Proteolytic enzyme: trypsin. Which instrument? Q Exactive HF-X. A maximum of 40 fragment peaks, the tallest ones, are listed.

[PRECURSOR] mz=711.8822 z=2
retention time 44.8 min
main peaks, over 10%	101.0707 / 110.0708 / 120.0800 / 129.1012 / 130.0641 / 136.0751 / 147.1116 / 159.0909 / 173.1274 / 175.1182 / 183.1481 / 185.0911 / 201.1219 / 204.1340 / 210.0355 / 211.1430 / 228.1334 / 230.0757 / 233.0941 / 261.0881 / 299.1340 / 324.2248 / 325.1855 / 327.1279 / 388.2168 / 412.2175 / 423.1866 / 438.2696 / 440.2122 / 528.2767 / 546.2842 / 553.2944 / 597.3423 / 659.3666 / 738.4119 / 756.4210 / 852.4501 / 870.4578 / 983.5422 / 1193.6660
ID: DNPLLNPLGTPSGK [0.99]
Calculated mass: 1421.7514 Da
Mass error: -1.1 ppm
Measured neutral mass: 1421.750 Da
Order taken from the database: D1-N2, G9-T10, P11-S12
Matched peaks: 147.1116 y1 | 204.1340 y2 | 388.2168 y4 | 546.2842 y6 | 659.3666 y7 | 756.4210 y8 | 870.4578 y9 | 983.5422 y10 | 597.3423 y12++ | 230.0757 b2 | 327.1279 b3 | 440.2122 b4 | 553.2944 b5 | 129.1012 y1-H2O | 528.2767 y6-H2O | 738.4119 y8-H2O | 852.4501 y9-H2O | 423.1866 b4-NH3 | 299.1340 a3 | 412.2175 a4 | 183.1481 int PL-CO | 185.0911 int PS | 211.1430 int PL | 228.1334 int LN | 324.2248 int PLL | 325.1855 int NPL | 438.2696 int NPLL